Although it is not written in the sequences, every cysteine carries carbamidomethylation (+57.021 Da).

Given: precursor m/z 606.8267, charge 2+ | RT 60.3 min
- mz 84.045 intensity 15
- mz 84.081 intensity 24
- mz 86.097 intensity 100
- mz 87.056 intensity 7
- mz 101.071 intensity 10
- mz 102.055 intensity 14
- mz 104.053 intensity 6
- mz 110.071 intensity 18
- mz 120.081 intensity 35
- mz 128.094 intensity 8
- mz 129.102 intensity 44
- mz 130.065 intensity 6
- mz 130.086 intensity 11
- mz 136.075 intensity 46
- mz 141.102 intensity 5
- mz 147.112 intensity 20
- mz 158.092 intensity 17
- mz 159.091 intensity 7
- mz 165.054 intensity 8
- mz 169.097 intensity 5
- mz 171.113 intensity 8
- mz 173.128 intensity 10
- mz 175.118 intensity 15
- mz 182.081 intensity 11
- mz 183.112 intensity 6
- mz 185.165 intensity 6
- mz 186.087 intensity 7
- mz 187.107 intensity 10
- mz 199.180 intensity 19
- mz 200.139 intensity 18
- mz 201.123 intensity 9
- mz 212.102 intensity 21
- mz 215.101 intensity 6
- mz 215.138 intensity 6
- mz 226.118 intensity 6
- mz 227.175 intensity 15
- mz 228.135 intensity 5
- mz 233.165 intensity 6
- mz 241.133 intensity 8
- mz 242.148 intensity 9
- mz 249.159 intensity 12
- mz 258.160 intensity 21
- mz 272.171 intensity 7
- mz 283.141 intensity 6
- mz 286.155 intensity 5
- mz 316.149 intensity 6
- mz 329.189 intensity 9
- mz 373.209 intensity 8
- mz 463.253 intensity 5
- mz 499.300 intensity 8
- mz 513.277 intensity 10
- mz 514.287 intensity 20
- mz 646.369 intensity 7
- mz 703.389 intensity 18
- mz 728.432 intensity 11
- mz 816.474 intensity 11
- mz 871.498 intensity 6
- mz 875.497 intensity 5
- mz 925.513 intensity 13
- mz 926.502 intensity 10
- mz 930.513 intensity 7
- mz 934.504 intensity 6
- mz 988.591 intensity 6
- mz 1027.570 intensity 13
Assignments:
86.10 imm. L/I
87.06 a1+
120.08 imm. F
158.09 a2+
175.12 y1+
186.09 b2+
228.14 int. GIG
272.17 y2+
283.14 b3+
329.19 y3+
499.30 y5+
514.29 y10++
646.37 y6+
703.39 y7+
816.47 y8+
930.51 y9+
1027.57 y10+
Proposed sequence: NAPNLGFGIGPR
Match confidence: very strong, 99%
PTMs: none
Monoisotopic mass: 1211.6411 Da
Share of listed intensity explained: 35%
Bonds covered: 9 of 11
Protein: Cytochrome P450 (100117544, A0A7M6UP79)
Position in protein: 434-445
Measured neutral mass: 1211.639 Da
Residues whose order the peaks leave open: N1-A2, G8-I9

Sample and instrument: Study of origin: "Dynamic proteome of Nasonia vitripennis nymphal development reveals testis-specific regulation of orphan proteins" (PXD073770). Sample: Nasonia vitripennis. Digested with trypsin. Recorded on Q Exactive HF.